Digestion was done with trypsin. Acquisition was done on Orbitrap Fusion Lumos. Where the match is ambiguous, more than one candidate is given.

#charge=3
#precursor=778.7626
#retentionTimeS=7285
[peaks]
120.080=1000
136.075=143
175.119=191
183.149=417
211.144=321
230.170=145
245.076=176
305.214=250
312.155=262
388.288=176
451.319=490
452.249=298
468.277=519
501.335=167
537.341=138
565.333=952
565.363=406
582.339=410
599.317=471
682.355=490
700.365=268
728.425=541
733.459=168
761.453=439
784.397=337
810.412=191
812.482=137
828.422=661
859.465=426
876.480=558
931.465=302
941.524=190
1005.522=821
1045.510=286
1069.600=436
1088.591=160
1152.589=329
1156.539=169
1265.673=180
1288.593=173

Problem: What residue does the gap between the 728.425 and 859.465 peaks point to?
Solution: The two peaks differ by 131.040; this matches methionine (M), residue mass 131.040.

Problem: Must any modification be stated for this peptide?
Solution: Yes. Modification list: a TMTpro tag on the N-terminus, oxidation on M1 and a TMTpro tag on K14.

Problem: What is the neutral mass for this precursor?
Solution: The value is 2333.266 Da, the product of (m/z − 1.00728) and 3.

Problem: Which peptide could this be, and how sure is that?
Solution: (tmtpro)-M(ox)LPVDEFLPIMYNK(tmtpro) (confidence 0.99)

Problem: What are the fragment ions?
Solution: 120.080 -> F immonium | 136.075 -> Y immonium | 183.149 -> int(LP-CO) | 211.144 -> int(LP) | 245.076 -> int(DE) | 305.214 -> cleaved tag | 312.155 -> int(PVD) | 451.319 -> y1+ | 452.249 -> b1+ | 501.335 -> b2-CH4SO+ | 537.341 -> a2+ | 565.333 -> b2+ | 565.363 -> y2+ | 728.425 -> y3+ | 733.459 -> a4+ | 761.453 -> b4+ | 812.482 -> b5-CH4SO+ | 859.465 -> y4+ | 876.480 -> b5+ | 941.524 -> b6-CH4SO+ | 1005.522 -> b6+ | 1069.600 -> y6+ | 1088.591 -> b7-CH4SO+ | 1152.589 -> b7+ | 1265.673 -> b8+
Looks chimeric with: (tmtpro)-YMTQFADQNFSDFLFR, charge 3, m/z 778.71; its peaks: 175.119 -> y1+ | 582.339 -> y4+ | 599.317 -> b2+ | 700.365 -> b3+ | 784.397 -> y6+ | 828.422 -> b4+ | 931.465 -> y7+ | 1045.510 -> y8+ | 1288.593 -> y10+